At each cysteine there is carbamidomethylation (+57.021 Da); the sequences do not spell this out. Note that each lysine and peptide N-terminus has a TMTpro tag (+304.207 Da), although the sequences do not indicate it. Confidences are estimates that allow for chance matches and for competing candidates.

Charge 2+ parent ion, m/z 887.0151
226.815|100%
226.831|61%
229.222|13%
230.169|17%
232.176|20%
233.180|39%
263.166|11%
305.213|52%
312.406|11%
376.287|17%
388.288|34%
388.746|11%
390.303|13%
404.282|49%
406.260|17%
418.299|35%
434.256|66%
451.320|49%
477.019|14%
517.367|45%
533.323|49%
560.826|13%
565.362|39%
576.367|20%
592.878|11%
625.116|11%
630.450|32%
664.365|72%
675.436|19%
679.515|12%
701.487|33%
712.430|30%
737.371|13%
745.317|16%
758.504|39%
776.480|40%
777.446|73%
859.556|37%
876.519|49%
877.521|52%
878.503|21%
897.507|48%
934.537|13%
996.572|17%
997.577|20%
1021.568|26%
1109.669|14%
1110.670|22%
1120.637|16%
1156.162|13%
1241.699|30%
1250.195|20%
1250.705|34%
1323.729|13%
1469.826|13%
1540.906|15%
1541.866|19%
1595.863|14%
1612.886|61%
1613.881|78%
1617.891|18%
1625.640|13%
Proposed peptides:
* EVMLVGQFNK | 99%
Molecular formula: C68[13C]14H135N15[15N]4O21S; Precursor mass error: +0.3 ppm; Share of listed intensity explained: 36%; Cleavages seen: 8 of 9; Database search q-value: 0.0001; Residues whose order the peaks leave open: G6-Q7
Peak annotations: 777.446 = b4, 664.365 = b3, 434.256 = b1, 877.521 = b5 isotope, 305.213 = tag ion, 451.320 = y1, 533.323 = b2, 876.519 = b5, 897.507 = y5, 565.362 = y2, 712.430 = y3, 878.503 = p-17^2+, 997.577 = y6 isotope, 406.260 = a1, 996.572 = y6, 1109.669 = y7
Likely also present: IGTVTMNVGEAVTAEKK (3+), giving 576.367 = b3, 675.436 = b4, 776.480 = b5, 1021.568 = b7, 1120.637 = b8, 1540.906 = y9

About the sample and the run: Proteolytic enzyme: trypsin. Instrument for these spectra: Orbitrap Fusion Lumos.